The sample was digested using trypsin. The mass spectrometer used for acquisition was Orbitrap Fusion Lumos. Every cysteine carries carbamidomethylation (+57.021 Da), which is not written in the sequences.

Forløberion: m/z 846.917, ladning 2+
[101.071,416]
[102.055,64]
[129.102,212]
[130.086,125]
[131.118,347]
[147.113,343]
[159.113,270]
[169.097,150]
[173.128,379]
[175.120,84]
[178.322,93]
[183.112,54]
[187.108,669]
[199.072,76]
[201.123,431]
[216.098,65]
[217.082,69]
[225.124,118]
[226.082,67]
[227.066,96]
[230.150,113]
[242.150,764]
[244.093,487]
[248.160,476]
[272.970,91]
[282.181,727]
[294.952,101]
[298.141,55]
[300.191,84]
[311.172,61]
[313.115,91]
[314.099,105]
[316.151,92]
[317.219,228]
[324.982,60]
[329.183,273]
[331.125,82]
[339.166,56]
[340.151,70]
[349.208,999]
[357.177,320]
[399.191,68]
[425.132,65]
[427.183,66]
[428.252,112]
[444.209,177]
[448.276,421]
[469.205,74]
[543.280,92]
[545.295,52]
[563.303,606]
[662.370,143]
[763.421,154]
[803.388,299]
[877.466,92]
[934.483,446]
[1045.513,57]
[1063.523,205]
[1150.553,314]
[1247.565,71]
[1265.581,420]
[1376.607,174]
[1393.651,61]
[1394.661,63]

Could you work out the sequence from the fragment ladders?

The precursor sits at m/z 846.917 with charge 2+, so the neutral mass is 1691.819 Da.

With water plus a proton (19.018) as the starting point, the y ladder from the C-terminus reads:
y1 147.113: +128.095 = K
y2 248.160: +101.047 = T
y3 349.208: +101.048 = T
y4 448.276: +99.068 = V
y5 563.303: +115.027 = D
y6 662.370: +99.067 = V
y7 763.421: +101.051 = T
y8 877.466: +114.045 = N
y9 934.483: +57.017 = G
y10 1063.523: +129.040 = E
y11 1150.553: +87.030 = S
y12 1265.581: +115.028 = D
y13 1393.651: +128.070 = Q
MH+ minus the last y ion: 299.18 = a gap that may be L/I + W (this step gives no order)

b series, N-terminal residue first, counted from a proton (1.007):
b2 187.108: +186.101 = a gap that may be S + V (this step gives no order)
b3 300.191: +113.083 = L/I
b4 428.252: +128.061 = Q
b5 543.280: +115.028 = D

Result: <186.101>LQDSEGNTVDVTTK, incomplete where a mass is shown. Leu and Ile weigh the same, so both are written L.

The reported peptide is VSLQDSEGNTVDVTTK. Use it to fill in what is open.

186.101 = VS (calculated 186.100)
Its calculated mass is 1691.821 Da, and the precursor gives 1691.819.

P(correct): 99%
Ion assignments: y_1 (147.113), y_2 (248.160), y_3 (349.208), y_4 (448.276), y_5 (563.303), y_6 (662.370), y_7 (763.421), y_8 (877.466), y_9 (934.483), y_10 (1063.523), y_11 (1150.553), y_12 (1265.581), y_13 (1393.651), b_2 (187.108), b_3 (300.191), b_4 (428.252), b_5 (543.280), y_1-H2O (129.102), y_1-NH3 (130.086), y_2-H2O (230.150), y_5-H2O (545.295), y_10-H2O (1045.513), y_12-H2O (1247.565), y_13-NH3 (1376.607), b_2-H2O (169.097), b_3-H2O (282.181), a_2 (159.113), int. SL-CO (173.128), int. SL-H2O (183.112), int. SE-H2O (199.072), int. SL (201.123), int. NT (216.098), int. SE (217.082), int. LQ (242.150), int. QD (244.093), int. TVD-H2O (298.141), int. SLQ-H2O (311.172), int. QDS-H2O (313.115), int. TVD (316.151), int. SLQ (329.183), int. QDS (331.125), int. LQD (357.177), int. SLQD (444.209), imm(Q) (101.071), imm(E) (102.055), y_13 isotope (1394.661)